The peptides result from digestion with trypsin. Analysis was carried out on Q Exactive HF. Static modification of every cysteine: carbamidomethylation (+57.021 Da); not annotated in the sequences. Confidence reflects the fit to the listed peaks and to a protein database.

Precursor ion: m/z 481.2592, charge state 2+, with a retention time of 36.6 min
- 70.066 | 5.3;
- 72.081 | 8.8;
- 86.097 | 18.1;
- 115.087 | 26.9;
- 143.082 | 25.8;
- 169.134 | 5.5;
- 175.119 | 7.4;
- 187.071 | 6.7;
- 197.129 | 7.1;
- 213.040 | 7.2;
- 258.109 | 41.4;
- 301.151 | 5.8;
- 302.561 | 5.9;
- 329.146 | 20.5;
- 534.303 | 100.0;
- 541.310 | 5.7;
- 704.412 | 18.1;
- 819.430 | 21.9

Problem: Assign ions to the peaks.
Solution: 70.066 [immonium P], 72.081 [immonium V], 115.087 [a2], 143.082 [b2], 169.134 [internal VP-CO], 175.119 [y1], 187.071 [internal AD], 197.129 [internal VP], 258.109 [b3], 301.151 [a4], 329.146 [b4], 534.303 [y4], 704.412 [y6], 819.430 [y7]

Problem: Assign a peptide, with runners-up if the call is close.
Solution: AADAVPVYR, 99%

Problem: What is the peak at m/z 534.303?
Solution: m/z 534.303 represents y4, namely the last 4 residues (PVYR), charge 1+.

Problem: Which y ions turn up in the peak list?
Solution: y1, y4, y6 and y7.